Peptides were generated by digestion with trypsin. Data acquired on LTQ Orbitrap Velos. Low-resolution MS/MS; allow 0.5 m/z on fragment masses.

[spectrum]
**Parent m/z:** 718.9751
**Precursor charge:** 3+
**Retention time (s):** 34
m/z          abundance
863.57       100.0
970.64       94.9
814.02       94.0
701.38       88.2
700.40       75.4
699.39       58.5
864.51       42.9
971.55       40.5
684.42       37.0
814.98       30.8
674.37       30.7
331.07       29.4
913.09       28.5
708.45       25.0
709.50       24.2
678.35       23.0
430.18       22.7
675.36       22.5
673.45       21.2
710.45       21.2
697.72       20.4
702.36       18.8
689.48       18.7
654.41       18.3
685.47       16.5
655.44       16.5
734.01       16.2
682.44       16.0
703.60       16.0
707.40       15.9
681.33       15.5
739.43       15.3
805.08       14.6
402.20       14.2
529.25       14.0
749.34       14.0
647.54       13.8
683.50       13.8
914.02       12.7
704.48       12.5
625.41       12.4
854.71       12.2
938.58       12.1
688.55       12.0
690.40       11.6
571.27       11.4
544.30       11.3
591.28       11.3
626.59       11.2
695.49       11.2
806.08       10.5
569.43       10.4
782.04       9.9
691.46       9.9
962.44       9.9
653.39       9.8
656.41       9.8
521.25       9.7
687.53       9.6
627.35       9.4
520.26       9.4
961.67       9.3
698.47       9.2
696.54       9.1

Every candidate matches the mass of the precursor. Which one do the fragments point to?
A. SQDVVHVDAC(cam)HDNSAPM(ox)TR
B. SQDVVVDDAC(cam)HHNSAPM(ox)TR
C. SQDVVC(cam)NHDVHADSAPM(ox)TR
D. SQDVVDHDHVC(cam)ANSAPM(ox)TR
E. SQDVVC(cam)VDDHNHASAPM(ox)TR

The answer is E.

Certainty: 0.99
Fragment matches:
mz,ion
520.26,y4
591.28,y5
678.35,y6
749.34,y7
684.42,y12²⁺
734.01,y13²⁺
814.02,y14²⁺
863.57,y15²⁺
913.09,y16²⁺
970.64,y17²⁺
331.07,b3
430.18,b4
529.25,b5
739.43,b13²⁺
569.43,y10²⁺ or b10-H2O²⁺